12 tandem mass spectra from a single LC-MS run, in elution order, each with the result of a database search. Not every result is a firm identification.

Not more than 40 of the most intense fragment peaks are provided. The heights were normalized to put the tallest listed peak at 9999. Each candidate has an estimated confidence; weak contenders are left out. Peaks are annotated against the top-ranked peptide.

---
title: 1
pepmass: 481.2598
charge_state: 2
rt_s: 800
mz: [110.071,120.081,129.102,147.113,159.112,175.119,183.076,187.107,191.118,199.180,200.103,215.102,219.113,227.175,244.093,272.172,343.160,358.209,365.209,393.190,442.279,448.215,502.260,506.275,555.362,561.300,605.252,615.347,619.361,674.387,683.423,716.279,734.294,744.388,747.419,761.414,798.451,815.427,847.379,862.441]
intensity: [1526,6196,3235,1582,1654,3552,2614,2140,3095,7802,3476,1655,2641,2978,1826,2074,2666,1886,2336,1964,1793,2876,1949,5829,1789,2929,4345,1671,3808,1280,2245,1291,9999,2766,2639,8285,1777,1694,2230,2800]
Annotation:
y1: 175.119
b2-NH3: 183.076
b2: 200.103
y4: 448.215
y5: 561.300
y6: 674.387
y7-NH3: 744.388
y7: 761.414
Sequence: AQSLLGTDR via the M+1 peak [95%]
Calculated mass: 959.5036 Da
Backbone bonds with an ion: 5 of 8
Measured neutral mass: 960.505 Da (M+1 peak)
Probably mixed in: VDQIIM[Oxidation]AR, charge 2, m/z 481.26; its peaks: b2 215.102, b3 343.160, y3 393.190, y4 506.275, y5 619.361, y6 747.419, y7 862.441

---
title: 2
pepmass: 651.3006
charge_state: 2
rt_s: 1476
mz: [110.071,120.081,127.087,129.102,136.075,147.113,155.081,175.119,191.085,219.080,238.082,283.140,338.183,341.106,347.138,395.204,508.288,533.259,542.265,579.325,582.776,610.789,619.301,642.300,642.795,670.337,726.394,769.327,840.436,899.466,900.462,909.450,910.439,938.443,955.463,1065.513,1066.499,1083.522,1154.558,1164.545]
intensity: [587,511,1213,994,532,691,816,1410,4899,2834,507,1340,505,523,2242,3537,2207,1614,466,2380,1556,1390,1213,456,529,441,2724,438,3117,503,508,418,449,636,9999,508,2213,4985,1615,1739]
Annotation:
F immonium: 120.081
Y immonium: 136.075
b2-CH4SO: 155.081
y1: 175.119
a2: 191.085
b2: 219.080
b3-CH4SO: 283.140
y2: 338.183
b3: 347.138
y3: 395.204
y4: 508.288
y9(2+): 542.265
y5: 579.325
p-CH4SO(2+): 619.301
p-H2O(2+): 642.300
y6: 726.394
y7: 840.436
y8-NH3: 938.443
y8: 955.463
y9-NH3: 1066.499
y9: 1083.522
y10: 1154.558
Sequence: M[Oxidation]AQN[Deamidated]NFALGYR [98%]
Calculated mass: 1300.5870 Da
Backbone bonds with an ion: 10 of 10
Measured neutral mass: 1300.587 Da

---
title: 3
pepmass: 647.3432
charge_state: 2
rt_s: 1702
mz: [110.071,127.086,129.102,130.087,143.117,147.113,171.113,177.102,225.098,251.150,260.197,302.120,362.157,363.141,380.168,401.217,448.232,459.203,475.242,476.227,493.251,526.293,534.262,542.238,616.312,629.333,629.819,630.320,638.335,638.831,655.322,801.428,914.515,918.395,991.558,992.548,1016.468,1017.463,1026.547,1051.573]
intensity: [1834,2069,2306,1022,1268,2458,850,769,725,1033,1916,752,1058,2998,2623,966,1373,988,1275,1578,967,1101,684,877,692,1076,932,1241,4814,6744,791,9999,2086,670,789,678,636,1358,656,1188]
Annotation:
H immonium: 110.071
y1-H2O: 129.102
y1-NH3: 130.087
internal AV-CO: 143.117
y1: 147.113
internal AV: 171.113
b2-H2O: 225.098
internal HL: 251.150
y2: 260.197
b3-H2O: 362.157
b3-NH3: 363.141
b3: 380.168
y7(2+): 401.217
b8-H2O(2+): 459.203
b4-H2O: 475.242
b4-NH3: 476.227
b4: 493.251
y9(2+): 526.293
internal PNC[Carbamidomethyl]AV: 542.238
p-H2O(2+): 638.335
p-NH3(2+): 638.831
internal PNC[Carbamidomethyl]AVL: 655.322
y7: 801.428
y8: 914.515
b8-NH3: 918.395
b9-H2O: 1016.468
b9-NH3: 1017.463
y9: 1051.573
Sequence: QNHLPNC[Carbamidomethyl]AVLK [99%]
Calculated mass: 1292.6659 Da
Backbone bonds with an ion: 5 of 10
Measured neutral mass: 1292.672 Da
Cleavage: one end was not made by the enzyme

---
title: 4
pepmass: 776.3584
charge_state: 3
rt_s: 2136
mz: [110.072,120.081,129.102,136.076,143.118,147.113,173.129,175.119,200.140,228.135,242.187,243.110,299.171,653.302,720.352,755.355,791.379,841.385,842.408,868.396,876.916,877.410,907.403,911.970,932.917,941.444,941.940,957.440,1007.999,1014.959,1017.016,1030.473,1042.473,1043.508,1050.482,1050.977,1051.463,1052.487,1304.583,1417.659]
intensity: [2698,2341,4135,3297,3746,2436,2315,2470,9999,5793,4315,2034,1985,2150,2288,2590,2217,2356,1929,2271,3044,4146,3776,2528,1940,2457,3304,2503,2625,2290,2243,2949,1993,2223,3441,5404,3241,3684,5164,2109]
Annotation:
H immonium: 110.072
F immonium: 120.081
Y immonium: 136.076
y1: 175.119
a2: 200.140
b2: 228.135
b3: 299.171
y6: 791.379
y13(2+): 841.385
y14-NH3(2+): 868.396
y14(2+): 876.916
y15-NH3(2+): 932.917
y15(2+): 941.444
y15(2+) M+1: 941.940
y16(2+): 1014.959
y17(2+): 1050.482
y17(2+) M+1: 1050.977
y8: 1052.487
y10: 1304.583
y11: 1417.659
Sequence: NLAM[Oxidation]EATYIN[Deamidated]HNFSQQC[Carbamidomethyl]LR [95%]
Calculated mass: 2326.0471 Da
Backbone bonds with an ion: 10 of 18
Measured neutral mass: 2326.053 Da

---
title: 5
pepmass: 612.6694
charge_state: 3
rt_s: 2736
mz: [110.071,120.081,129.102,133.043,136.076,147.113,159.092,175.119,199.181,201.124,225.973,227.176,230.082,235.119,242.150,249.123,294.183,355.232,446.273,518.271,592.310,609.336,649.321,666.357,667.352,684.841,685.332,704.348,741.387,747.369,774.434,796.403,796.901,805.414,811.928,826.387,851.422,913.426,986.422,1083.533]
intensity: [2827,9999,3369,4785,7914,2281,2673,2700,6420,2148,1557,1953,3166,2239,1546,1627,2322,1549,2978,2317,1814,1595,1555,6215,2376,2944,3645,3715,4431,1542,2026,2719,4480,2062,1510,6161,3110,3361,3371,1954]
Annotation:
H immonium: 110.071
y1-H2O: 129.102
y1: 147.113
a2: 199.181
b2: 227.176
b3: 355.232
y12(2+): 649.321
y13(2+): 684.841
y14(2+): 741.387
y7: 774.434
y15-H2O(2+): 796.403
y15-NH3(2+): 796.901
y15(2+): 805.414
y10: 1083.533
Sequence: IIQLADVN[Deamidated]GHSLEQGLK [85%]
Calculated mass: 1834.9789 Da
Backbone bonds with an ion: 7 of 16
Measured neutral mass: 1834.986 Da

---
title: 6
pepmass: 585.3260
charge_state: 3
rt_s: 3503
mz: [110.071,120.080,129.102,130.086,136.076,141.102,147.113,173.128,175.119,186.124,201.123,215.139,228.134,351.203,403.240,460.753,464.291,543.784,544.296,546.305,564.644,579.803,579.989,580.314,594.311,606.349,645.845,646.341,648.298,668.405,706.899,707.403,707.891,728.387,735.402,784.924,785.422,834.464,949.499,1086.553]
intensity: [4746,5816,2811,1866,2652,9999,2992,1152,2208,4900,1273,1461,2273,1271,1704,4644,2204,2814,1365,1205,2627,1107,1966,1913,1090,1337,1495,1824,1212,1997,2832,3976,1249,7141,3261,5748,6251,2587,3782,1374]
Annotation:
H immonium: 110.071
F immonium: 120.080
y1-H2O: 129.102
y1-NH3: 130.086
b2-H2O(2+): 141.102
y1: 147.113
b1: 186.124
y3: 351.203
b7(2+): 403.240
b8(2+): 460.753
y4: 464.291
y10(2+): 543.784
b12(2+): 645.845
b12(2+) M+1: 646.341
b6: 668.405
y14(2+): 728.387
y7: 735.402
y15(2+): 784.924
y15(2+) M+1: 785.422
y8: 834.464
y9: 949.499
y10: 1086.553
Sequence: [Carbamidomethyl]-KLGQLAHDVAAELGFK [50%] / K[Carbamidomethyl]LGQLAHDVAAELGFK [40%]
The doubt is over which residue is modified.
Measured neutral mass: 1752.956 Da

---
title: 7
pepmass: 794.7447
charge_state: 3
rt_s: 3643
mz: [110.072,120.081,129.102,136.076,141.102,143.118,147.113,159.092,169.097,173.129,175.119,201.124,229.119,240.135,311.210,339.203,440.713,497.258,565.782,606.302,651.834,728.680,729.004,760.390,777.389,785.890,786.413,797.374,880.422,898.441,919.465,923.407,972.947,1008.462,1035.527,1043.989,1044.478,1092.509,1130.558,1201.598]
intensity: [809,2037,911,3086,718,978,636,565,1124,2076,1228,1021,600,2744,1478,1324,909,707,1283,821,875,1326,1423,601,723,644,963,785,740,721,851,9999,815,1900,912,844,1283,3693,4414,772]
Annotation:
a2: 143.118
W immonium: 159.092
y1: 175.119
y10(2+): 565.782
y5: 606.302
y10: 1130.558
y11: 1201.598
Sequence: AVPLSNANGAATLAPADQLWSASR via the M+1 peak [40%] / AVPLSNAN[Deamidated]GAATLAPADQLWSASR [15%]
A deamidated peptide is hard to tell from a heavier isotope of the unmodified one.
Measured neutral mass: 2381.212 Da (M+1 peak)

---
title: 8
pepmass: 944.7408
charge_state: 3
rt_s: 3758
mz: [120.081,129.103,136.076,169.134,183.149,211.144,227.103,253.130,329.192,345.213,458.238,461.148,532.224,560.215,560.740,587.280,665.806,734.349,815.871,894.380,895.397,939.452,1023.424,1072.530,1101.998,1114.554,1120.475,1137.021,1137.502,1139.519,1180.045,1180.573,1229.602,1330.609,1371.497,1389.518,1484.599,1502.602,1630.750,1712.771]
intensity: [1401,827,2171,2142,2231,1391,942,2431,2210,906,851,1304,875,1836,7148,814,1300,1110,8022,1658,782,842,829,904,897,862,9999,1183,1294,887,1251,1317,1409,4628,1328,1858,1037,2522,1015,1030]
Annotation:
F immonium: 120.081
Y immonium: 136.076
internal LP-CO: 183.149
internal LP: 211.144
internal PE: 227.103
y3: 329.192
y4: 458.238
b4: 461.148
a5: 532.224
b5: 560.215
y9(2+): 560.740
y5: 587.280
y11(2+): 665.806
y6: 734.349
y7: 894.380
y8: 1023.424
y9: 1120.475
y20(2+): 1137.021
y11: 1330.609
b13-H2O: 1371.497
b13: 1389.518
b14-H2O: 1484.599
b14: 1502.602
Sequence: C[Pyro-carbamidomethyl]GYPVASTC[Carbamidomethyl]HDGTLPLPEC[Carbamidomethyl]FEEPGR [35%]
Measured neutral mass: 2831.201 Da

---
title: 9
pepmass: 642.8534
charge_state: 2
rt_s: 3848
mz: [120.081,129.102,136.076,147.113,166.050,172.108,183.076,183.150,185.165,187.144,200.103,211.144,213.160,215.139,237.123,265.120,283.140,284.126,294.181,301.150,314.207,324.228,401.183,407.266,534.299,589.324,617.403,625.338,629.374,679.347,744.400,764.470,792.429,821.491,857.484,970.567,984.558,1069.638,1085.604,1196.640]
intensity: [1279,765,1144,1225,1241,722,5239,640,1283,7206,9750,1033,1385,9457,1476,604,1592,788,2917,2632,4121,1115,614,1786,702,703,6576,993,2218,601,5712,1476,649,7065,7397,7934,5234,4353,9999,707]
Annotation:
F immonium: 120.081
y1-H2O: 129.102
Y immonium: 136.076
y1: 147.113
a2: 172.108
b2-NH3: 183.076
internal PI-CO: 183.150
b2: 200.103
internal PI: 211.144
internal TY-CO: 237.123
internal TY: 265.120
b3-H2O: 283.140
b3-NH3: 284.126
y2: 294.181
b3: 301.150
internal PII: 324.228
y3: 407.266
y9-H2O(2+): 534.299
y5: 617.403
y6: 764.470
y7: 821.491
y8: 984.558
y9: 1085.604
y10-NH3: 1196.640
Sequence: AQTYGFPIIFK [99%]
Calculated mass: 1283.6914 Da
Backbone bonds with an ion: 8 of 10
Measured neutral mass: 1283.692 Da
Cleavage: one end was not made by the enzyme

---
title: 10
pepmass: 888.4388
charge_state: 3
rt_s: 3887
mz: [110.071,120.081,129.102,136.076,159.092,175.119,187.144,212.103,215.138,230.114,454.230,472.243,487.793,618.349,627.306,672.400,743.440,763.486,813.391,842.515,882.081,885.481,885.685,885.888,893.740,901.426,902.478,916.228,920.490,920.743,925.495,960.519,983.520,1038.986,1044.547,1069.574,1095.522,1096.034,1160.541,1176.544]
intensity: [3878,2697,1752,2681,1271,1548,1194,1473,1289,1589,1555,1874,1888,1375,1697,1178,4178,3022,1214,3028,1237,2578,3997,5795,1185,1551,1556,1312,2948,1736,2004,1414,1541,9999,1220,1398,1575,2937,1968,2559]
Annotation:
H immonium: 110.071
F immonium: 120.081
Y immonium: 136.076
W immonium: 159.092
y1: 175.119
internal TL-CO: 187.144
b3-H2O: 212.103
internal TL: 215.138
b3: 230.114
b5-H2O: 454.230
b5: 472.243
y5: 627.306
y6: 813.391
p-NH3(3+): 882.081
y17(2+): 1038.986
y18(2+): 1095.522
y9: 1176.544
Sequence: GATLEIPAGFLHYDPEHWPEPER via the M+2 peak [90%]
Calculated mass: 2660.2660 Da
Backbone bonds with an ion: 7 of 22
Measured neutral mass: 2662.295 Da (M+2 peak)

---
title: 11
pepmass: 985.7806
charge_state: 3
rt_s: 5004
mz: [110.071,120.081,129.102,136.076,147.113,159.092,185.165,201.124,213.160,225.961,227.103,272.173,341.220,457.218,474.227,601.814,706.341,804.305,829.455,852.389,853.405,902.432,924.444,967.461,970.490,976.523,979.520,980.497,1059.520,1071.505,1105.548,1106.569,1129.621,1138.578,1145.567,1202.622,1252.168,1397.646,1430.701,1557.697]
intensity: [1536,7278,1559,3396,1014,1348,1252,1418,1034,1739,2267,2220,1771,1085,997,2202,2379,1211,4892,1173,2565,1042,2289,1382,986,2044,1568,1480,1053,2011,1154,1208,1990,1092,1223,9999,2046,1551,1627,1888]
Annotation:
H immonium: 110.071
F immonium: 120.081
Y immonium: 136.076
W immonium: 159.092
b8-H2O(2+): 474.227
y6: 706.341
b7: 852.389
y7: 853.405
y8: 924.444
y9: 1071.505
y11: 1397.646
y12: 1557.697
Sequence: HC[Carbamidomethyl]LPGWTLMNSVC[Carbamidomethyl]YYFAFSEDLSR via the M+2 peak [85%]
Calculated mass: 2952.3033 Da
Backbone bonds with an ion: 7 of 23
Measured neutral mass: 2954.320 Da (M+2 peak)

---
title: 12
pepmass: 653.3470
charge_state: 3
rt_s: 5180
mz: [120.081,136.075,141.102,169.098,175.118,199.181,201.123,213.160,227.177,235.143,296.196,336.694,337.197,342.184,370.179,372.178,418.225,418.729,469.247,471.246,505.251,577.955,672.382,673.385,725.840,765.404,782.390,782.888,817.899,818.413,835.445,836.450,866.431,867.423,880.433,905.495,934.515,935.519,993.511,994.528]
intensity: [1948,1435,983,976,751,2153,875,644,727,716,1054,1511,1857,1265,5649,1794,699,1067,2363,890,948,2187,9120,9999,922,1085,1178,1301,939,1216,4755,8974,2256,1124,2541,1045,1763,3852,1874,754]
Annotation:
F immonium: 120.081
Y immonium: 136.075
a2: 199.181
b2: 227.177
y16(3+): 577.955
y13(2+): 725.840
y14(2+): 782.390
y14(2+) M+1: 782.888
y15(2+): 817.899
y16(2+): 866.431
Sequence: LLPAIATLTEVFNDYAGK, carrying a sodium ion in place of a proton (+21.982 Da) at an undetermined site [35%] / IISDVDHSLEKGSKAGSSK [15%]
More than one sequence is compatible with the scan.
Measured neutral mass: 1957.019 Da

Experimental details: Taxonomy: Scophthalmus maximus. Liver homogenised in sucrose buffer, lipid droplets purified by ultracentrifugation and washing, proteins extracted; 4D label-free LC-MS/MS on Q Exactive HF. Conditions of this sample: material: liver lipid droplets; time: 48 hours post-injection; treatment: PBS injection (control). Cleavage enzyme: trypsin. Acquired on Q Exactive HF with HCD.